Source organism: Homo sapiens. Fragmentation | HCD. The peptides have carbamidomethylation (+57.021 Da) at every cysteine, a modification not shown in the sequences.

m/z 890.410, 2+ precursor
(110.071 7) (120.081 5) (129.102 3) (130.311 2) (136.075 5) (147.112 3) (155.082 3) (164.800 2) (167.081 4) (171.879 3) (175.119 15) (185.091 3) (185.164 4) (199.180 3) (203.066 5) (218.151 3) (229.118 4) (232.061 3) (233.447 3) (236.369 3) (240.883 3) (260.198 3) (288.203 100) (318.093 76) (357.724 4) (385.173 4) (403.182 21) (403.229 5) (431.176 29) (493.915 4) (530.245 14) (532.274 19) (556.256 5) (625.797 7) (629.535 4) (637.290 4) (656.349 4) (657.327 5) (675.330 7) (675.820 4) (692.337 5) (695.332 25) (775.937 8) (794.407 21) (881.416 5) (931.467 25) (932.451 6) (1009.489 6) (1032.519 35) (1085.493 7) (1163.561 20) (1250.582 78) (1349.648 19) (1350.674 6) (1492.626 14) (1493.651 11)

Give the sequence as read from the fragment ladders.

Precursor m/z 890.410 at 2+ works out to 1778.805 Da neutral mass.

y fragments, read from the C-terminus, starting with one water and one proton (19.018):
y1 175.119: +156.101 = R
y2 288.203: +113.084 = L/I
y3 403.229: +115.026 = D
y4 532.274: +129.045 = E
y5 695.332: +163.058 = Y
y6 794.407: +99.075 = V
y7 931.467: +137.060 = H
y8 1032.519: +101.052 = T
y9 1163.561: +131.042 = M
y10 1250.582: +87.021 = S
y11 1349.648: +99.066 = V
What is left from the last y ion to MH+: 430.16 = an unassigned stretch

b series | from N-terminus | start H+ (1.007):
b2 203.066: +202.059 = perhaps A + M, or D + S (order unknown)
b3 318.093: +115.027 = D
b4 431.176: +113.083 = L/I
b5 530.245: +99.069 = V
b? 1085.493: +555.248 = an unassigned stretch
b? 1492.626: +407.133 = an unassigned stretch
From the final b ion to the full peptide (MH+, water subtracted): 269.18 = perhaps L/I + R (order unknown)

Partial sequence: [202.059 Da]DLVSMTHVYEDLR. Mass does not tell L from I, so L stands for either.

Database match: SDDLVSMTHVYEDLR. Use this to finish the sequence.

SD weighs 202.059, for the gap of 202.059.
Whole peptide: calculated 1778.815 Da, measured 1778.805.

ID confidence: 0.90
Fragment annotation: 110.07 is imm H, 136.08 is imm Y, 175.12 is y1, 203.07 is b2, 229.12 is int(DL), 288.20 is y2, 318.09 is b3, 403.18 is a4, 403.23 is y3, 431.18 is b4, 530.25 is b5, 532.27 is y4, 625.80 is y10++, 675.33 is y11++, 695.33 is y5, 794.41 is y6, 881.42 is precursor-H2O++, 931.47 is y7, 1032.52 is y8, 1085.49 is b10, 1163.56 is y9, 1250.58 is y10, 1349.65 is y11, 1492.63 is b13